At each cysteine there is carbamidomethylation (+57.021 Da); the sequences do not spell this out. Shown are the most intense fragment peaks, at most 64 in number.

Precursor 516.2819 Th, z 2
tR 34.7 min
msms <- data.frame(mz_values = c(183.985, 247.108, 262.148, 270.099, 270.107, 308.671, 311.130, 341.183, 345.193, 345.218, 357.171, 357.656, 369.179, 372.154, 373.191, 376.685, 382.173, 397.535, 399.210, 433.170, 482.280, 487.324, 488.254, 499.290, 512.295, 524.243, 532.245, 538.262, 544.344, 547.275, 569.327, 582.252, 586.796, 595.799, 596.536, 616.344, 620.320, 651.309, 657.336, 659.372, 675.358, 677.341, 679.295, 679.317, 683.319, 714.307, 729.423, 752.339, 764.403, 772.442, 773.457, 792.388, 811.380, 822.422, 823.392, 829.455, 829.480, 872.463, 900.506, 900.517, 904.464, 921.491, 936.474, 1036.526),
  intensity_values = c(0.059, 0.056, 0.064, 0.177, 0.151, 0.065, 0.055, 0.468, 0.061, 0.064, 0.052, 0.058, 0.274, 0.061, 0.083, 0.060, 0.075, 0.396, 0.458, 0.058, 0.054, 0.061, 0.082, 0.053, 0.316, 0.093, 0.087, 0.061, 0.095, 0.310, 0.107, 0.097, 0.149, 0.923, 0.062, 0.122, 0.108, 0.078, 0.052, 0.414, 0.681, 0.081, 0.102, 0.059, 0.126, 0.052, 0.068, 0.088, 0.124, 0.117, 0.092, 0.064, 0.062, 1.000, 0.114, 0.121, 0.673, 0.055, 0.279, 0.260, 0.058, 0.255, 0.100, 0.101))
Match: MAGLDGIINK
Confidence: confident, 99%
Mods: none | Molecular formula: C44H78N12O14S | Mass error: +1.1 ppm | Bond coverage: 5 of 9 | Source protein: Glutamine synthetase (glnA, A0A0H3C9D7) | Position in protein: 377-386 | Specificity: one end was not made by the enzyme | Order taken from the database: G3-L4, I7-K10
Peak labels: {"345.19": "a4", "373.19": "b4", "487.32": "y4", "544.34": "y5", "659.37": "y6", "829.48": "y8", "900.52": "y9"}

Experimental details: The analysed material came from Caulobacter vibrioides NA1000. Sample conditions: strain: NA1000; medium: PYE. Digestion: trypsin. These spectra were measured on timsTOF Pro.